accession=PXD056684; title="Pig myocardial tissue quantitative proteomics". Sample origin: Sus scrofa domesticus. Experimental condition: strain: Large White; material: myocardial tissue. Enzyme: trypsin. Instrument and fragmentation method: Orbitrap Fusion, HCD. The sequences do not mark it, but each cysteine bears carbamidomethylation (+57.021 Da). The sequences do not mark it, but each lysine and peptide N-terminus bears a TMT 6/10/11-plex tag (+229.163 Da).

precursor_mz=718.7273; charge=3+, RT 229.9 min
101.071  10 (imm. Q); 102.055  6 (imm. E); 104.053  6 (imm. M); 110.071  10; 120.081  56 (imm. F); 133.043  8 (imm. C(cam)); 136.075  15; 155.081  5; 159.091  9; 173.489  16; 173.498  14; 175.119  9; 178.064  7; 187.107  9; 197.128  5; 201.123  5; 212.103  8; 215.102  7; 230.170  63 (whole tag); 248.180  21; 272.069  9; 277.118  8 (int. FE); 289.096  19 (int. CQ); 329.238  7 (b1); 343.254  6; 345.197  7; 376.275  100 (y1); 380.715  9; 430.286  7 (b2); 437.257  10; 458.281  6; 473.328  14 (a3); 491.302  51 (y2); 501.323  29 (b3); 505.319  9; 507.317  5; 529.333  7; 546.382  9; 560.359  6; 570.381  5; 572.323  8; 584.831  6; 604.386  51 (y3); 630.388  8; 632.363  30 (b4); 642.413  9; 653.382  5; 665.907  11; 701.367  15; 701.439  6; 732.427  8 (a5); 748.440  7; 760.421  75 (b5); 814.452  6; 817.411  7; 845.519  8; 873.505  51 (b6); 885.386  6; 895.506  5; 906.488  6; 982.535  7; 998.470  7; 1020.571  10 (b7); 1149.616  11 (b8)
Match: VTAMQLFECQLIDK
How sure: near certain, 99%
Runners-up: nothing close
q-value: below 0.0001
Observed mass: 2153.160 Da